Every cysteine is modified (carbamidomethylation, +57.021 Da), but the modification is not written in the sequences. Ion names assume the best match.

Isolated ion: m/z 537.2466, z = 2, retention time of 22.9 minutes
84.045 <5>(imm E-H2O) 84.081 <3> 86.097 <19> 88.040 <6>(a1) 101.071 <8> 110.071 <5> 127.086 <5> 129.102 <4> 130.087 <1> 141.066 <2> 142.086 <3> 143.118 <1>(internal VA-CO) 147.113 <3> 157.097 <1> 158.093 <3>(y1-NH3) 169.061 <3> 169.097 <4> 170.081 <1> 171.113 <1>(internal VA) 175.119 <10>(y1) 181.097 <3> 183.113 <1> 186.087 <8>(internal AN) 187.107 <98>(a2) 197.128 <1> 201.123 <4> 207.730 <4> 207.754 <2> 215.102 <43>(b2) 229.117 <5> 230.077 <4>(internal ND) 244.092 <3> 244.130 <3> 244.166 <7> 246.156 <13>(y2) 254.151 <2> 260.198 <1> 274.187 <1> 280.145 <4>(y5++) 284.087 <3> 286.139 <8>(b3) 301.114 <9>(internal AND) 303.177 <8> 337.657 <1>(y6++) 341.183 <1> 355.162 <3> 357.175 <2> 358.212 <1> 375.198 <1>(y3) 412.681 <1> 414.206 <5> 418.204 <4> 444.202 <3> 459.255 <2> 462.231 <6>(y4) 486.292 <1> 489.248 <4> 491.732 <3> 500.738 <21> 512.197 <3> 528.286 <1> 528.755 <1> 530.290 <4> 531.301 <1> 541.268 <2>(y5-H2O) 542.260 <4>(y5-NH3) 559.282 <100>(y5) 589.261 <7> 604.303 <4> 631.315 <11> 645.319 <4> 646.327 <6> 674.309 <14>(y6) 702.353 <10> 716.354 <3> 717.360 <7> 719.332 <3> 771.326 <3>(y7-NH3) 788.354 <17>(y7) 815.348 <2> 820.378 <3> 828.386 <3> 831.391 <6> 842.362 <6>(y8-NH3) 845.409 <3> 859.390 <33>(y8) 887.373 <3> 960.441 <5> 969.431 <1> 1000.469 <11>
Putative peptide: DVANDPSEAR
Estimated probability: 0.99
Close rivals: n/a
Error: +0.1 ppm; Matched intensity: 60%; Backbone bonds with an ion: 8 of 9; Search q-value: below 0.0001; Source protein: Bacterial EndoU nuclease domain-containing protein (RAM_47430, A0A9R0UF80); Organism: Amycolatopsis mediterranei; Precursor neutral mass: 1072.479 Da
Probably co-isolated: LDQADATNPK, charge 2, m/z 536.77; its peaks: 147.113 is y1, 229.117 is b2, 244.166 is y2, 357.175 is b3, 459.255 is y4, 530.290 is y5, 645.319 is y6, 716.354 is y7

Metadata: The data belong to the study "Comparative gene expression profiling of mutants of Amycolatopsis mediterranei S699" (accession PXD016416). Sample source (organism): Amycolatopsis mediterranei S699. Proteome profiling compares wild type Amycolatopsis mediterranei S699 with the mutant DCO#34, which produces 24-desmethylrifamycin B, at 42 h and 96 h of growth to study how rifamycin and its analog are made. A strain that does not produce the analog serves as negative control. Sample details: material: cells. Digestion protease: trypsin. The instrument used was Q Exactive.